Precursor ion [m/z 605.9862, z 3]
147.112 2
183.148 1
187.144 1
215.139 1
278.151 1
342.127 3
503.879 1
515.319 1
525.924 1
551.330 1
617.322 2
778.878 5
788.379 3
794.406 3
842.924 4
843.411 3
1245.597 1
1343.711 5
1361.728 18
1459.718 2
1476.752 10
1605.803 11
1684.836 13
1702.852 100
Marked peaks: y(1) at 147.11 | y(5) at 515.32 | y(13) at 1361.73 | y(14) at 1476.75 | y(15) at 1605.80 | y(16) at 1702.85 | y(13)-H2O at 1343.71 | y(14)-NH3 at 1459.72 | y(15)-H2O++ at 794.41 | y(16)-H2O at 1684.84 | y(16)-H2O++ at 842.92 | y(16)-NH3++ at 843.41 | a(2) at 183.15 | internal-PED at 342.13
Assignment: LPEDPLLSGLLDSPALK and a potassium ion in place of a proton (+37.956 Da), position not fixed by the fragments
Chance of being right: 40%

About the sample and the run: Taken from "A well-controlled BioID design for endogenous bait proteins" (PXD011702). Source species: Homo sapiens. Recorded for this sample: strain: HCT116; material: cells; treatment: doxorubicin and biotin; dose: doxorubicin 1 µM; biotin 50 µM; time: 24 h; medium: McCoy's 5A with dialyzed FBS; extract: streptavidin enrichment of biotinylated proteins. The protein sample was treated with trypsin for digestion. The spectra were recorded on Q Exactive. Where isotope peaks gave a fragment's charge, it was converted to its singly charged m/z.